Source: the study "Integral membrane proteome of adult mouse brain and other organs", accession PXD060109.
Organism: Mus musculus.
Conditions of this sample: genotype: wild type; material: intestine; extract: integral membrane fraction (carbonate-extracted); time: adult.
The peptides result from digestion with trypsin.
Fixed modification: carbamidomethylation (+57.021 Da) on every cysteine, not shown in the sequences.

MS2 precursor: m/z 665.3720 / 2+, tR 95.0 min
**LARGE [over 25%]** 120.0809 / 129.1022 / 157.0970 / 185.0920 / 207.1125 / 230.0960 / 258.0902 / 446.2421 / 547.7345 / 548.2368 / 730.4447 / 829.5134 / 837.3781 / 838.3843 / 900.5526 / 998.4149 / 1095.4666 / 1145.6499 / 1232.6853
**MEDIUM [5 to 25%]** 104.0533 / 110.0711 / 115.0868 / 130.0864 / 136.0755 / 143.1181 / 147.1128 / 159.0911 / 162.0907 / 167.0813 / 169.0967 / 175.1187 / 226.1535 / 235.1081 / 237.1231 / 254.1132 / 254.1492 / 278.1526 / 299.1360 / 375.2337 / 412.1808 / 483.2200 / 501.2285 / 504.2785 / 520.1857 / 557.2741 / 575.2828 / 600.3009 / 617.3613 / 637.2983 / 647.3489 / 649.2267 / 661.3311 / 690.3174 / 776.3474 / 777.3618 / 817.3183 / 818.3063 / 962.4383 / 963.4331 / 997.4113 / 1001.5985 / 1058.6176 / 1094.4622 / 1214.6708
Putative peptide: PSSGTAVLLEISR
Estimated confidence: secure, 99%
Modified residues: none
Chemical formula: C57H100N16O20
Matched intensity: 32%
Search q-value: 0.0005
From protein: Aminopeptidase NAALADL1 (Naaladl1, Q7M758)
Location: 384-396
Species: Mus musculus
Stretches of unproven order: I11-S12
Peak annotations: 157.0970 -> a2, 167.0813 -> b2-H2O, 175.1187 -> y1, 185.0920 -> b2, 254.1132 -> b3-H2O, 375.2337 -> y3, 412.1808 -> b5-H2O, 483.2200 -> b6-H2O, 501.2285 -> b6, 504.2785 -> y4, 600.3009 -> b7, 617.3613 -> y5, 730.4447 -> y6, 829.5134 -> y7, 900.5526 -> y8, 1001.5985 -> y9, 1058.6176 -> y10, 1145.6499 -> y11, 1214.6708 -> y12-H2O, 1232.6853 -> y12